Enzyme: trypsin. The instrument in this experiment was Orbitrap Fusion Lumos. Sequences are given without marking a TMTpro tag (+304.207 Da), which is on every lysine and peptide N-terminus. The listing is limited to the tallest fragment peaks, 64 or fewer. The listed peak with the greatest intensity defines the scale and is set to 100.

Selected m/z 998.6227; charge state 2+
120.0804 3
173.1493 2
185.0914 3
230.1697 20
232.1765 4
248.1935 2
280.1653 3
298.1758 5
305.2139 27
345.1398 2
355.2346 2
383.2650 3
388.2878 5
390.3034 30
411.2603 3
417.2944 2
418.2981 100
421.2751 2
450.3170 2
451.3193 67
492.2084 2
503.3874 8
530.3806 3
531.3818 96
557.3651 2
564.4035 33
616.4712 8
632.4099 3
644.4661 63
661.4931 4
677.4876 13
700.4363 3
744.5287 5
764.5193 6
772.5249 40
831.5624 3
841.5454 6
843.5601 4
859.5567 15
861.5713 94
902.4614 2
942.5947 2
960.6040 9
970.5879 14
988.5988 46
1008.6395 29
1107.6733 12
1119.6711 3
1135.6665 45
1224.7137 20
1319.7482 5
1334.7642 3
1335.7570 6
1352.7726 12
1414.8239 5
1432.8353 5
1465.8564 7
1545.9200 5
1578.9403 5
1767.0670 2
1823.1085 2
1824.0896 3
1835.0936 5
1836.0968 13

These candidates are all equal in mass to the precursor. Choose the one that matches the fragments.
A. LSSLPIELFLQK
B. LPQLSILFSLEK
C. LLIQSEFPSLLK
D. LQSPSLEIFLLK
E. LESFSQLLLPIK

C - LLIQSEFPSLLK.

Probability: 99%
Peak labels:
- immonium F, 120.0804
- int(PS), 185.0914
- int(PSL-18), 280.1653
- int(PSL), 298.1758
- intact tag, 305.2139
- int(QSE), 345.1398
- int(LIQ), 355.2346
- a1, 390.3034
- int(PSLL), 411.2603
- b1, 418.2981
- y1, 451.3193
- int(QSEF), 492.2084
- a2, 503.3874
- b2, 531.3818
- y2, 564.4035
- a3, 616.4712
- b3, 644.4661
- y3, 677.4876
- a4, 744.5287
- y4, 764.5193
- b4, 772.5249
- a5, 831.5624
- b5-18, 841.5454
- y5-18, 843.5601
- b5, 859.5567
- y5, 861.5713
- a6, 960.6040
- b6-18, 970.5879
- b6, 988.5988
- y6, 1008.6395
- a7, 1107.6733
- y7-18, 1119.6711
- b7, 1135.6665
- y8, 1224.7137
- b9, 1319.7482
- y9-18, 1334.7642
- y9-17, 1335.7570
- y9, 1352.7726
- b10-18, 1414.8239
- b10, 1432.8353
- y10, 1465.8564
- b11, 1545.9200
- y11, 1578.9403